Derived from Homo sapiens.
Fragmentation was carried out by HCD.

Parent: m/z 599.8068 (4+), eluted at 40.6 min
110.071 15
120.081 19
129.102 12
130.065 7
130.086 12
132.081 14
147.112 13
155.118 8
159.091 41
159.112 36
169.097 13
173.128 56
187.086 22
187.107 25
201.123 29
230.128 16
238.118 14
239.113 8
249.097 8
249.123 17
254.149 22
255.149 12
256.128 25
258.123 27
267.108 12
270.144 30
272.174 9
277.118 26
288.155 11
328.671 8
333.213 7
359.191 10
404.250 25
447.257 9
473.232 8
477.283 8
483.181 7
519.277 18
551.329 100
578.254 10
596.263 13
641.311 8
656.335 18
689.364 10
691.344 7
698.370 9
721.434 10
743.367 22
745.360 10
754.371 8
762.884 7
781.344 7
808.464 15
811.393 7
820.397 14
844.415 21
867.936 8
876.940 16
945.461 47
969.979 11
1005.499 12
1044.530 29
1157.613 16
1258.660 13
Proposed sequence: VSSLAWLDEHTLVTTSHDASVK [0.99]
Chemical formula: C105H166N28O36 | Precursor mass error: -1.6 ppm | Intensity explained: 67% | Bond coverage: 18 of 21 | Protein: WD repeat-containing protein 1 (WDR1, O75083) | Position in protein: 579-600 | Neutral mass: 2395.198 Da
Annotation: 110.07 is H immonium, 129.10 is y1-H2O, 130.09 is y1-NH3, 147.11 is y1, 159.09 is W immonium, 159.11 is a2, 169.10 is b2-H2O, 173.13 is internal SL-CO, 187.11 is b2, 201.12 is internal SL, 230.13 is internal AW-CO, 239.11 is internal HT, 249.10 is internal EH-H2O, 256.13 is b3-H2O, 258.12 is internal AW, 267.11 is internal EH, 270.14 is internal SSL-H2O, 288.16 is internal SSL, 328.67 is y6 2+, 333.21 is y3, 359.19 is internal SSLA, 404.25 is y4, 473.23 is y9 2+, 483.18 is internal DEHT, 519.28 is y5, 656.34 is y6, 689.36 is y13-H2O 2+, 698.37 is y13 2+, 743.37 is y7, 754.37 is y14-NH3 2+, 762.88 is y14 2+, 811.39 is y15-H2O 2+, 820.40 is y15 2+, 844.42 is y8, 867.94 is y16-H2O 2+, 876.94 is y16 2+, 945.46 is y9, 969.98 is y17 2+, 1005.50 is y18 2+, 1044.53 is y10, 1157.61 is y11, 1258.66 is y12